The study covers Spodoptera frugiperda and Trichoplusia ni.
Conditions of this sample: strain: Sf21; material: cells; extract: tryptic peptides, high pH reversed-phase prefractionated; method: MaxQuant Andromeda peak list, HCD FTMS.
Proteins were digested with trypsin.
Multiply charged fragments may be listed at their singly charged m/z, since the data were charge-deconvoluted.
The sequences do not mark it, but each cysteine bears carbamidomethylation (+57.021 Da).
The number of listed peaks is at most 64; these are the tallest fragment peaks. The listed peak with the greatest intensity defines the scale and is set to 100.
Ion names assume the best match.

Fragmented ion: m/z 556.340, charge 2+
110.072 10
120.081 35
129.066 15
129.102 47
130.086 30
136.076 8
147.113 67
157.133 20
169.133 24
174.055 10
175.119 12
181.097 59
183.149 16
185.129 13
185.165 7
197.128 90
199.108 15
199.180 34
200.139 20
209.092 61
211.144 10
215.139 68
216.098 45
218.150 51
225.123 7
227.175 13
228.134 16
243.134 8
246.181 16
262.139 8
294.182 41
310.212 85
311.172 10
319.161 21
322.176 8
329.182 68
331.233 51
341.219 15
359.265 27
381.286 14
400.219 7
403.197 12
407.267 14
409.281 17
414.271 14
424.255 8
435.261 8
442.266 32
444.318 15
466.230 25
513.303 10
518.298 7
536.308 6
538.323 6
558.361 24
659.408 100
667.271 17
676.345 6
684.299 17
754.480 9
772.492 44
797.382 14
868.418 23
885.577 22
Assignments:
- 129.102: y1-H2O
- 130.086: y1-NH3
- 147.113: y1
- 199.108: a2
- 200.139: y2-H2O
- 209.092: b2-H2O
- 218.150: y2
- 311.172: internal LTN-H2O
- 322.176: b3-H2O
- 329.182: internal LTN
- 331.233: y3
- 341.219: internal NIL
- 435.261: b4-H2O
- 442.266: internal LLTN
- 444.318: y4
- 536.308: b5-H2O
- 558.361: y5
- 659.408: y6
- 754.480: y7-H2O
- 772.492: y7
- 885.577: y8
Possible sequences:
1. EPLLTNILAK, probability 99%
Modifications: none | Matched intensity: 43% | Backbone bonds with an ion: 8 of 9 | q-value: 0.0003 | Residues the ladder does not order: E1-P2